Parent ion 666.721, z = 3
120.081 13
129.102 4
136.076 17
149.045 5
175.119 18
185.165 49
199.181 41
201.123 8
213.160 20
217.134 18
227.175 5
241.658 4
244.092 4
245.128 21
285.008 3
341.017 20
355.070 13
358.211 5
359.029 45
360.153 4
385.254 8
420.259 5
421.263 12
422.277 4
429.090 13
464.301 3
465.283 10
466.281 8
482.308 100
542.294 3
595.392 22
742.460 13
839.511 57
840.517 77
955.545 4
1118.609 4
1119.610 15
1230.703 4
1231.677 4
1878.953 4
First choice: [+43.0058]-VELKRVLYDPFLPPLR
Match confidence: probable, 90%
Molecular formula: C95H152N24O23; Share of listed intensity explained: 40%; From protein: Carbonic anhydrase-related protein 11 (CA11, O75493); Measured neutral mass: 1997.141 Da; Order not fixed by the main ion series: V1-D9, P14-L15
Peak identities: y1 175.119, y3 385.254, y4 482.308, y4++ 241.658, y5 595.392, y6 742.460, y7 839.511, y7++ 420.259, y4-H2O 464.301, y4-NH3 465.283, internal-PFL 358.211, internal-DPF 360.153, immonium F 120.081, immonium Y 136.076

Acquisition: The specimen is from Homo sapiens. The fragments were produced by HCD.